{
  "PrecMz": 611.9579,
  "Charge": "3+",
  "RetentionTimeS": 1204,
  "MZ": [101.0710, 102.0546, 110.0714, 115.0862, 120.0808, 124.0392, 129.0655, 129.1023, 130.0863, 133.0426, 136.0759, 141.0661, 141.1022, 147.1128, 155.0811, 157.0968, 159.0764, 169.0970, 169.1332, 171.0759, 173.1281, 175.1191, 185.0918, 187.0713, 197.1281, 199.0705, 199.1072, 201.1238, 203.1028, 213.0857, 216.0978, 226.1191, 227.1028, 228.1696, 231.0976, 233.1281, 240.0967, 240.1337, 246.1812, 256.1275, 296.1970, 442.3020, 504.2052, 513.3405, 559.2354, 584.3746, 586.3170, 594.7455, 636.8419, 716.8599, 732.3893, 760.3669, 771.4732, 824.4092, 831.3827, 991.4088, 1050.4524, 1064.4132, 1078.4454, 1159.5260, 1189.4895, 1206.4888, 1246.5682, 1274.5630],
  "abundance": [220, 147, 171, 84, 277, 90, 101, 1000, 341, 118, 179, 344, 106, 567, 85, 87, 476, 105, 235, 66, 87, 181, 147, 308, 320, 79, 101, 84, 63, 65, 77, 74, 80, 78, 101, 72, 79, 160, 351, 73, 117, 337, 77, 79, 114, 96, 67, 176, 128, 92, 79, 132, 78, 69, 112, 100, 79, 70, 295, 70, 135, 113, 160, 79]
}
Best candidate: GEQSC(cam)TC(cam)RAAEAAPVVK
Estimated confidence: confident, 99%
PTMs: carbamidomethylation on C5 and carbamidomethylation on C7 | Elemental formula: C73H124N24O27S2 | Monoisotopic mass: 1832.8509 Da | Error: +0.5 ppm | Matched intensity: 49% | Bonds covered: 11 of 16
Ions assigned:
immonium Q	101.0710
immonium E	102.0546
y1-H2O	129.1023
y1-NH3	130.0863
immonium C(cam)	133.0426
y1	147.1128
a2	159.0764
y3^2	173.1281
b2	187.0713
y2-H2O	228.1696
internal-AAP	240.1337
y2	246.1812
internal-PVV	296.1970
y4	442.3020
y5	513.3405
y6	584.3746
y11^2	586.3170
y12^2	636.8419
y13^2	716.8599
y14^2	760.3669
y15^2	824.4092

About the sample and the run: The sample: run type: standard. The experiment used HCD for fragmentation. The peptides are synthetic standards.